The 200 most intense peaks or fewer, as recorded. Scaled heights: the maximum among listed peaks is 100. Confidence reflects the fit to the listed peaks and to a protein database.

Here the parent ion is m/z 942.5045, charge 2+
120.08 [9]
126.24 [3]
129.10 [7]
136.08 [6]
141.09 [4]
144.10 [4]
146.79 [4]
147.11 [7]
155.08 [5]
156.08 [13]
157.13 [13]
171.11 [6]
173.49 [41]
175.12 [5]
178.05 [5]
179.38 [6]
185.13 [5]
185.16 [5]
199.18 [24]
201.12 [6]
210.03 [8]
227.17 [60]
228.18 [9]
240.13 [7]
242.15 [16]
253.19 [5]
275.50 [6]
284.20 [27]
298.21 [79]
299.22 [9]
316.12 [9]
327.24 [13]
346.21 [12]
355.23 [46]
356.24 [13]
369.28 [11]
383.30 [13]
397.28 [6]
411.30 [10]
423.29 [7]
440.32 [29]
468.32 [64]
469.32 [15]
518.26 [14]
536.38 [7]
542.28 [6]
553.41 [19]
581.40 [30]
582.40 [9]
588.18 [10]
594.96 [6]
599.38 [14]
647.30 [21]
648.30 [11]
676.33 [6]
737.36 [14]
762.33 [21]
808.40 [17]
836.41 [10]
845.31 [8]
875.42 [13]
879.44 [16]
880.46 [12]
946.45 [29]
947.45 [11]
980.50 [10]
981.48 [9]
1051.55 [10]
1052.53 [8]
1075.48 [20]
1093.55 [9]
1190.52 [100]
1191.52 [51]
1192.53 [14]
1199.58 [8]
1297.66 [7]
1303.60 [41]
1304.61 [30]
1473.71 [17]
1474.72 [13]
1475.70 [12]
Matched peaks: 147.11 y1+ +K | 346.21 y3+ +AQ | 518.26 y5+ +GD | 647.30 y6+ +E | 762.33 y7+ +D | 875.42 y8+ +L | 946.45 y9+ +A | 1075.48 y10+ +E | 1190.52 y11+ +N[+0.9840] | 1303.60 y12+ +I | 1473.71 y14+ +GL | 737.36 y14++ | 227.17 b2+ +IL | 298.21 b3+ +A | 411.30 b4+ +I | 468.32 b5+ +G | 581.40 b6+ +L | 129.10 y1-H2O+ | 199.18 a2+ | 383.30 a4+ | 440.32 a5+ | 553.41 a6+ | 157.13 internal LA-CO | 171.11 internal IG | 185.13 internal LA | 242.15 internal AIG | 284.20 internal IGL | 355.23 internal LAIG | 397.28 internal IGLI | 228.18 b2+ M+1 | 299.22 b3+ M+1 | 356.24 internal LAIG M+1 | 469.32 b5+ M+1 | 582.40 b6+ M+1 | 648.30 y6+ M+1 | 947.45 y9+ M+1 | 1191.52 y11+ M+1 | 1192.53 y11+ M+2 | 1304.61 y12+ M+1 | 1474.72 y14+ M+1
First choice: ILAIGLIN[+0.9840]EALDEGDAQK
Probability correct: 0.99
Formula: C82H138N20O30; Calculated monoisotopic mass: 1882.9888 Da; Precursor mass error: +3.0 ppm; Explained intensity: 72%; Bonds covered: 14 of 17; From protein: Ras GTPase-activating-like protein IQGAP1 (Iqgap1, Q9JKF1); Protein's organism: Mus musculus; Observed mass: 1882.994 Da; Order taken from the database: G14-D15, A16-Q17

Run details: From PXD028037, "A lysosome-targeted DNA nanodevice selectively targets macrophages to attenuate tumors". Origin (species): Mus musculus. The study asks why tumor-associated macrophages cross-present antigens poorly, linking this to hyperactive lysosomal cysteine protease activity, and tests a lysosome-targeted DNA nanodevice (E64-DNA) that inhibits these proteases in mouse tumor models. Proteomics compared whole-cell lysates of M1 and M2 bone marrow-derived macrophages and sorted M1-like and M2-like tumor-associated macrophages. Protease: trypsin. The peptide ions were fragmented by HCD; the mass spectrometer was Orbitrap Fusion Lumos.